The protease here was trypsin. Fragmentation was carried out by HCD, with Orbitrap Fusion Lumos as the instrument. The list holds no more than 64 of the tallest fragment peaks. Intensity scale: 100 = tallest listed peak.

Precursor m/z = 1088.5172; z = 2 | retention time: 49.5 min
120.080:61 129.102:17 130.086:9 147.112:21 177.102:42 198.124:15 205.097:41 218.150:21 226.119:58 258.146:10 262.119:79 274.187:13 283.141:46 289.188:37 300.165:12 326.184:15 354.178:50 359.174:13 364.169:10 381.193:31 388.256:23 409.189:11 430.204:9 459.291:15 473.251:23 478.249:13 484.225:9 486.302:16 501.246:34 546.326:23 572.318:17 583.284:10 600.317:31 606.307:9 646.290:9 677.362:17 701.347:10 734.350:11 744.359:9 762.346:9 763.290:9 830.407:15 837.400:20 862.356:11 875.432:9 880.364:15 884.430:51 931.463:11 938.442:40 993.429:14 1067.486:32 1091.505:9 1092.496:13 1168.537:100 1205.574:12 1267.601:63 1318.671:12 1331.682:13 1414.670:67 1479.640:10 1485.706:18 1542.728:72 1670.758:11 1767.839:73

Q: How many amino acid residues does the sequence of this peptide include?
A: It contains 21 residues.

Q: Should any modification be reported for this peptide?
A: Yes, record carbamidomethylation on C14.

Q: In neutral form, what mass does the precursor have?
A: The m/z less the proton mass (1.00728), all multiplied by 2, is 2175.020 Da.

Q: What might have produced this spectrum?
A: GFGFPQGAFVTETC(cam)MSAVAAK
Assignment confidence: 99%
Not ruled out: -

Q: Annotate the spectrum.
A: 120.08 = Imm-F | 129.10 = y1-H2O | 130.09 = y1-NH3 | 147.11 = y1 | 177.10 = a2 | 198.12 = internal-PQ-CO | 205.10 = b2 | 218.15 = y2 | 226.12 = internal-PQ | 258.15 = internal-SAV | 262.12 = b3 | 283.14 = internal-PQG | 289.19 = y3 | 354.18 = internal-PQGA | 381.19 = a4 | 388.26 = y4 | 409.19 = b4 | 459.29 = y5 | 501.25 = internal-PQGAF | 546.33 = y6 | 600.32 = internal-PQGAFV | 677.36 = y7 | 734.35 = y14-H2O^2+ | 762.35 = b8 | 837.40 = y8 | 875.43 = y17-H2O^2+ | 884.43 = y17^2+ | 938.44 = y9 | 1067.49 = y10 | 1168.54 = y11 | 1267.60 = y12 | 1414.67 = y13 | 1485.71 = y14 | 1542.73 = y15 | 1767.84 = y17